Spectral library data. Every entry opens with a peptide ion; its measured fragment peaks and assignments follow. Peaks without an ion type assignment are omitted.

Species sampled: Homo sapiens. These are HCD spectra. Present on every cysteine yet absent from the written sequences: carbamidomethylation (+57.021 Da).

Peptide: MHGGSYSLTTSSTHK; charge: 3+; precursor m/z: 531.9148
110.071=0.368 "imm. H"
129.102=0.176 "y1-H2O"
130.086=0.113 "y1-NH3"
136.075=0.340 "imm. Y"
147.112=0.120 "y1"
175.107=0.051 "internal TT-CO"
185.091=0.098 "internal TT-H2O"
187.144=0.086 "internal LT-CO"
195.087=0.044 "internal HG"
203.102=0.046 "internal TT"
215.138=0.123 "internal LT"
239.114=0.076 "internal TH"
241.110=0.104 "a2"
266.162=0.167 "y2-H2O"
269.106=0.580 "b2"
284.171=0.249 "y2"
326.127=0.053 "b3"
330.667=0.129 "y6 2+"
360.641=0.051 "b7 2+"
381.192=0.126 "y7 2+"
385.218=0.100 "y3"
413.177=0.053 "internal SSTH"
452.171=0.092 "b5-H2O"
470.180=0.114 "b5"
472.250=0.198 "y4"
541.269=0.050 "y5-H2O"
559.283=0.644 "y5"
605.244=0.053 "a6"
615.236=0.139 "b6-H2O"
633.238=0.290 "b6"
642.318=0.130 "y6-H2O"
660.330=0.893 "y6"
663.324=0.077 "y13 2+"
692.278=0.090 "a7"
702.263=0.750 "b7-H2O"
720.274=0.693 "b7"
743.366=0.129 "y7-H2O"
761.375=1.000 "y7"
815.343=0.156 "b8-H2O"
833.359=0.229 "b8"
874.460=0.125 "y8"
961.490=0.098 "y9"
Est. probability: 99%

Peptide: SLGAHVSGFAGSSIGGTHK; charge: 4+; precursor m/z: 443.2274
110.071=0.084 "imm. H"
120.081=0.116 "imm. F"
129.102=0.028 "y1-H2O"
147.112=0.027 "y1"
173.128=1.000 "a2"
201.123=0.132 "b2"
250.133=0.032 "y5 2+"
266.124=0.104 "internal GAH"
266.160=0.050 "y2-H2O"
284.170=0.093 "y2"
292.127=0.027 "internal SGF"
306.676=0.042 "y6 2+"
350.187=0.066 "y7 2+"
353.155=0.082 "internal GGTH"
365.192=0.050 "internal GAHV"
385.215=0.025 "y3"
393.706=0.044 "y8 2+"
422.216=0.057 "y9 2+"
457.740=0.028 "y10 2+"
466.239=0.041 "b5"
499.261=0.690 "y5"
523.930=0.067 "y17 3+"
603.295=0.029 "y13 2+"
612.345=0.171 "y6"
699.375=0.166 "y7"
709.355=0.030 "b8"
786.403=0.080 "y8"
825.417=0.027 "y9-H2O"
843.428=0.153 "y9"
856.426=0.056 "b9"
914.469=0.048 "y10"
984.484=0.030 "b11"
1053.511=0.026 "b12-H2O"
Est. probability: 99%

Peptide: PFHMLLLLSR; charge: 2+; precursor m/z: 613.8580
110.072=0.593 "imm. H"
120.082=0.237 "imm. F"
158.093=0.058 "y1-NH3"
173.129=0.754 "internal LS-CO"
175.120=0.265 "y1"
199.181=0.031 "internal LL-CO"
201.124=0.147 "internal LS"
217.135=0.190 "a2"
227.176=0.034 "internal LL"
245.128=0.091 "b2"
262.153=0.061 "y2"
269.107=0.291 "internal HM"
285.135=0.143 "internal FH"
340.263=0.029 "internal LLL"
358.216=0.074 "internal MLL"
364.182=0.144 "b3-H2O"
375.237=0.097 "y3"
382.189=0.274 "b3"
416.176=0.031 "internal FHM"
471.300=0.072 "y4-NH3"
488.321=0.218 "y4"
491.799=0.140 "y8 2+"
495.276=0.031 "internal HMLL"
513.231=0.062 "b4"
601.406=0.345 "y5"
626.314=0.070 "b5"
714.490=1.000 "y6"
739.405=0.034 "b6"
845.532=0.857 "y7"
982.591=0.288 "y8"
Est. probability: 99%

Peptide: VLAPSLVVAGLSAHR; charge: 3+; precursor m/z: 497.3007
167.082=0.114 "internal PS-H2O"
169.098=0.065 "internal AP"
175.119=0.097 "y1"
185.093=0.076 "internal PS"
185.165=1.000 "a2"
213.160=0.664 "b2"
280.166=0.248 "internal PSL-H2O"
298.177=0.315 "internal PSL"
312.177=0.060 "y2"
341.219=0.050 "internal VAGL"
383.215=0.085 "y3"
397.244=0.115 "internal PSLV"
470.247=0.298 "y4"
567.349=0.062 "internal PSLVVA"
603.855=0.077 "y12 2+"
640.353=0.706 "y6"
694.368=0.086 "y7-NH3"
711.390=0.721 "y7"
810.459=0.856 "y8"
909.529=0.208 "y9"
1022.616=0.080 "y10"
Est. probability: 99%